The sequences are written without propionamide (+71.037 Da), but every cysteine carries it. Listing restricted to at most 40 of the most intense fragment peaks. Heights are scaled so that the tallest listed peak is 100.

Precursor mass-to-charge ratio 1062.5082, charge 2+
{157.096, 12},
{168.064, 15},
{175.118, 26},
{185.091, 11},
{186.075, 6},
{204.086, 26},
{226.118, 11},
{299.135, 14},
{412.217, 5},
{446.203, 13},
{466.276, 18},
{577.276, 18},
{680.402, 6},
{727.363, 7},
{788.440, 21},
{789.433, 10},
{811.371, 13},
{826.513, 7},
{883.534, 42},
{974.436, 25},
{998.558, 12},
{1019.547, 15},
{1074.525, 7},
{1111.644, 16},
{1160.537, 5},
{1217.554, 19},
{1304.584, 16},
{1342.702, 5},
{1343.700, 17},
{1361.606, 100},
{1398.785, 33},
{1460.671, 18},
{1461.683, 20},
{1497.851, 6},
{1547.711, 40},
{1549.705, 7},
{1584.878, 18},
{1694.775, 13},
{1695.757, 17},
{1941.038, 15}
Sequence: ISGATFSVGSGSVYAYGVMDR, 0.99
Modifications: none
Molecular formula: C93H142N24O31S
Monoisotopic mass: 2122.9994 Da
Precursor error: +1.2 ppm
Explained intensity: 47%
Bonds covered: 10 of 20
Protein's organism: Homo sapiens
Observed mass: 2123.002 Da
Order not fixed by the main ion series: I1-T5, F6-S7, S12-V13, A15-Y16, G17-D20
Assigned peaks:
{157.096, 12} <internal VG>,
{168.064, 15} <none>,
{175.118, 26} <y1>,
{185.091, 11} <none>,
{186.075, 6} <none>,
{204.086, 26} <none>,
{226.118, 11} <none>,
{299.135, 14} <none>,
{412.217, 5} <b5-H2O>,
{446.203, 13} <none>,
{466.276, 18} <none>,
{577.276, 18} <y5>,
{680.402, 6} <none>,
{727.363, 7} <none>,
{788.440, 21} <none>,
{789.433, 10} <none>,
{811.371, 13} <y7>,
{826.513, 7} <none>,
{883.534, 42} <none>,
{974.436, 25} <y8>,
{998.558, 12} <none>,
{1019.547, 15} <none>,
{1074.525, 7} <none>,
{1111.644, 16} <none>,
{1160.537, 5} <y10>,
{1217.554, 19} <y11>,
{1304.584, 16} <y12>,
{1342.702, 5} <none>,
{1343.700, 17} <none>,
{1361.606, 100} <y13>,
{1398.785, 33} <none>,
{1460.671, 18} <y14>,
{1461.683, 20} <y14 13C>,
{1497.851, 6} <none>,
{1547.711, 40} <b16>,
{1549.705, 7} <none>,
{1584.878, 18} <none>,
{1694.775, 13} <y16>,
{1695.757, 17} <none>,
{1941.038, 15} <none>
Another precursor seems to contribute: SPPTSASVSTVIDGPTQILVR/2 at m/z 1063.08, with b2 185.091, y7 826.513, y8 883.534, y9 998.558, y10 1111.644, y13 1398.785, y14 1497.851, y15 1584.878

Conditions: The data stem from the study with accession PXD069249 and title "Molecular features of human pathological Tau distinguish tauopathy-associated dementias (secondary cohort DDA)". Organism: Homo sapiens. Sample conditions: material: brain tissue, Brodmann area 39; extract: sarkosyl-insoluble fraction; clinical group: corticobasal degeneration. Enzyme: trypsin. Instrument: Q Exactive HF, HCD.